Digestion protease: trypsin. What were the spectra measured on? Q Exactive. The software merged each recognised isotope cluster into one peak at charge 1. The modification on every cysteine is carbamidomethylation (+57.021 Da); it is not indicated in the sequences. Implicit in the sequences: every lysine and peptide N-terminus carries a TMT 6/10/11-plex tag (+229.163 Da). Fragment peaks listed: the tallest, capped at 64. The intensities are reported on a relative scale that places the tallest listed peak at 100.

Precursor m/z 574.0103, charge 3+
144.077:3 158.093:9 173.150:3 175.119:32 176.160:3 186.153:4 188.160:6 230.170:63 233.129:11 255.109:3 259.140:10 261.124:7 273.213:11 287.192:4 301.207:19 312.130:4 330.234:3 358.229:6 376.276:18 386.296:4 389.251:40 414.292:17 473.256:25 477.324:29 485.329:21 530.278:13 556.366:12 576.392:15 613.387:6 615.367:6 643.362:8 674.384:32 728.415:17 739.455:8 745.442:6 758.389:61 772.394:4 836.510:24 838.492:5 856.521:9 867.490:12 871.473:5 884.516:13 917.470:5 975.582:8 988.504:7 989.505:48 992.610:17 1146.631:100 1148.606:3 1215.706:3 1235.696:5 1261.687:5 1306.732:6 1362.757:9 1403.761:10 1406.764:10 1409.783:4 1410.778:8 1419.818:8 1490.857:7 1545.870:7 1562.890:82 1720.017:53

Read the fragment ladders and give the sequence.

The 3+ precursor at m/z 574.0103 corresponds to a neutral mass of 1719.009 Da.

y ions, from the C-terminus, starting at water plus a proton (19.018):
y1 376.276: +357.258 = K(+229.16)
y2 477.324: +101.048 = T
y3 576.392: +99.068 = V
y4 739.455: +163.063 = Y
y5 836.510: +97.055 = P
y6 992.610: +156.100 = R
y(n) 1235.696: +243.086 = maybe D + Q, or E + N, or G + W; order not shown
y(n) 1306.732: +71.036 = A
y(n) 1419.818: +113.086 = L/I
Taking the last y ion from MH+ leaves 300.20 = A with the terminal +229.16

b series, read from the N-terminus, beginning at a proton (1.007):
b1 301.207: +300.200 = A with the terminal +229.16
b2 414.292: +113.085 = L/I
b3 485.329: +71.037 = A
b4 556.366: +71.037 = A
b5 613.387: +57.021 = G
b6 728.415: +115.028 = D
b7 884.516: +156.101 = R

Peptide matched to the spectrum: AIAAGDRPYVTK, computed mass 1719.008 Da. Telling L from I takes more than these masses.

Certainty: 99%
Ions assigned:
| m/z | ion |
|---|---|
| 230.170 | intact tag |
| 273.213 | a1 |
| 301.207 | b1 |
| 376.276 | y1 |
| 386.296 | a2 |
| 414.292 | b2 |
| 477.324 | y2 |
| 485.329 | b3 |
| 556.366 | b4 |
| 576.392 | y3 |
| 613.387 | b5 |
| 728.415 | b6 |
| 739.455 | y4 |
| 836.510 | y5 |
| 856.521 | a7 |
| 867.490 | b7-NH3 |
| 884.516 | b7 |
| 975.582 | y6-NH3 |
| 992.610 | y6 |
| 1235.696 | y9 |
| 1306.732 | y10 |
| 1419.818 | y11 |
| 1720.017 | parent |